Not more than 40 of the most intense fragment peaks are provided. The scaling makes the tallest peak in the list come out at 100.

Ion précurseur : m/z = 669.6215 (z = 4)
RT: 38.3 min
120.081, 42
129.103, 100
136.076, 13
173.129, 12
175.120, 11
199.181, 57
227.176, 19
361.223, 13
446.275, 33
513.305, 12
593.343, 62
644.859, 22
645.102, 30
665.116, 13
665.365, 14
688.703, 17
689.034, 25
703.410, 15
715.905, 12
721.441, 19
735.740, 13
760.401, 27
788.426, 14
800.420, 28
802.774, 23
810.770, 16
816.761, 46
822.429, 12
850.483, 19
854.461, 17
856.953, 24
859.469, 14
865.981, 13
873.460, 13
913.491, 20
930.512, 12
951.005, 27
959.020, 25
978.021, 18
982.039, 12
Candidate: VGLKDVFGESGRPQELLEKFGLTR, probability 99%
PTMs: none
Chemical formula: C120H195N33O36
Calculated monoisotopic mass: 2674.4442 Da
Mass error: +4.7 ppm
Matched intensity: 69%
Bond coverage: 15 of 23
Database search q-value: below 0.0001
Interpreted peaks: 175.120 -> y1, 446.275 -> y4, 593.343 -> y5, 721.441 -> y6, 361.223 -> y6^2, 850.483 -> y7, 715.905 -> y12^2, 865.981 -> y15^2, 930.512 -> y16^2, 959.020 -> y17^2, 688.703 -> y18^3, 802.774 -> y21^3, 859.469 -> y23^3, 513.305 -> b5, 800.420 -> b15^2, 856.953 -> b16^2, 913.491 -> b17^2, 978.021 -> b18^2, 129.103 -> a2, 665.116 -> precursor-H2O^4, 665.365 -> precursor-NH3^4, 199.181 -> internal-LL-CO, 227.176 -> internal-LL, 120.081 -> imm. F, 689.034 -> y18^3 iso1

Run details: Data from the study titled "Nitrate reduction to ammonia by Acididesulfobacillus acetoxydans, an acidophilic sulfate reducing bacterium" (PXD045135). The origin of the sample is Acididesulfobacillus acetoxydans. The digesting enzyme was trypsin. Instrument: Orbitrap Exploris 480 (fragmentation by HCD).